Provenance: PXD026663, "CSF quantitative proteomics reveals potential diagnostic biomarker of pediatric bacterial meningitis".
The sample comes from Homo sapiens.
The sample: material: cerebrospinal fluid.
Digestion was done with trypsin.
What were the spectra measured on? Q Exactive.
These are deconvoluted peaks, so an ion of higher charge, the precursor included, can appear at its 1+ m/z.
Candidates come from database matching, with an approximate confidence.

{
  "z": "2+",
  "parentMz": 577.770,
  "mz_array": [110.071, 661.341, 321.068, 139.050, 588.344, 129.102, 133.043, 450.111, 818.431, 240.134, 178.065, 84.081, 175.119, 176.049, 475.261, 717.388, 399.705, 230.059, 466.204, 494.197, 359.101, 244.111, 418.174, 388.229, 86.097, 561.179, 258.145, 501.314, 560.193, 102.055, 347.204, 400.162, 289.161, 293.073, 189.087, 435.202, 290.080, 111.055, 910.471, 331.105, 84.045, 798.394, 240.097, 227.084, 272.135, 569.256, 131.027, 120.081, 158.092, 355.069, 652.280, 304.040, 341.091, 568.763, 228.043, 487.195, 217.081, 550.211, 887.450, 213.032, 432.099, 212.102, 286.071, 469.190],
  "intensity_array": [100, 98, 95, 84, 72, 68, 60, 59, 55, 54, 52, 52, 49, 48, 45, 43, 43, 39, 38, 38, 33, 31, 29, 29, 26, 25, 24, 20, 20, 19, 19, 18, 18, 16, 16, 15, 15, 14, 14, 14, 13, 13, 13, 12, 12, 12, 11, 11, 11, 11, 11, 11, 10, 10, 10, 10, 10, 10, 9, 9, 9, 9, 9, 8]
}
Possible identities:
#1 [Gln->pyro-Glu]-QGSTHWQTAR (99%)
Modified residues: cyclisation to pyroglutamate on the N-terminus
Explained intensity: 26%
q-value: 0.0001
Measured neutral mass: 1153.525 Da
Ion assignments:
110.071  H immonium
661.341  y5
175.119  y1
475.261  y4
399.705  y6++
466.204  a5
494.197  b5
347.204  y3
84.045  a1
798.394  y6
569.256  parent-NH3++
158.092  y1-NH3
568.763  parent-H2O++